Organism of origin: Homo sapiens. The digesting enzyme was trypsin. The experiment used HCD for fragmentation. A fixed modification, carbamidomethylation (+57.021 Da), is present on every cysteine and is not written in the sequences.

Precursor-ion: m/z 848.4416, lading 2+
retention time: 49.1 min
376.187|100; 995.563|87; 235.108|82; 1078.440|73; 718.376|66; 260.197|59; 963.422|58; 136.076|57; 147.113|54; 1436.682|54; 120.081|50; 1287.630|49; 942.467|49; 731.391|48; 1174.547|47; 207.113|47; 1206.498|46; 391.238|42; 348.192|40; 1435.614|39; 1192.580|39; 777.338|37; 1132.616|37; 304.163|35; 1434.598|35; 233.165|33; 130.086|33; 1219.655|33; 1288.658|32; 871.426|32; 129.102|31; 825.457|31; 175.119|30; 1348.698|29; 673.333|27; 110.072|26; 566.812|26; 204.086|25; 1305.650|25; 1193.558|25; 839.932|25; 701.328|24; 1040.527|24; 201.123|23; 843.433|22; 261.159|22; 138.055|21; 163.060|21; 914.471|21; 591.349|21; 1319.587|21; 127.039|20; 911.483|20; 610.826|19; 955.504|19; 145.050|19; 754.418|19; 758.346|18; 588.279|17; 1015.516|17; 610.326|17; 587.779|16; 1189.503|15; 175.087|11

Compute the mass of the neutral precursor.
(m/z − 1.00728) × 2 = 1694.869 Da.

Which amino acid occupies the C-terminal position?
The residue is lysine (K).

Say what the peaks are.
110.072 = imm. H; 129.102 = y1-H2O; 130.086 = y1-NH3; 136.076 = imm. Y; 147.113 = y1; 201.123 = internal SI; 207.113 = a2; 235.108 = b2; 260.197 = y2; 348.192 = b3; 391.238 = y3; 566.812 = y10++; 587.779 = b11-H2O++; 588.279 = b11-H2O++ isotope; 591.349 = y5; 610.326 = y11++; 610.826 = y11++ isotope; 673.333 = a6; 701.328 = b6; 731.391 = y13++; 754.418 = y6; 758.346 = b7; 825.457 = y7; 839.932 = precursor-NH3++; 843.433 = a8; 871.426 = b8; 914.471 = a9; 942.467 = b9; 995.563 = y9; 1132.616 = y10; 1174.547 = b11-H2O; 1219.655 = y11; 1287.630 = b12-H2O; 1305.650 = b12; 1348.698 = y12; 1436.682 = b13

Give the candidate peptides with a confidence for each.
- AYLESHGLAYSIMIK	99%

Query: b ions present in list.
b2, b3, b6, b7, b8, b9, b12 and b13.

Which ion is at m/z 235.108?
The signal at m/z 235.108 is annotated b2: the first 2 residues (AY), charge 1+.

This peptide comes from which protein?
Carboxypeptidase A5 (CPA5, Q8WXQ8), residues 94 to 108.

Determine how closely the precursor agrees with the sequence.
m/z (calc) = 848.4424; error = -0.9 ppm.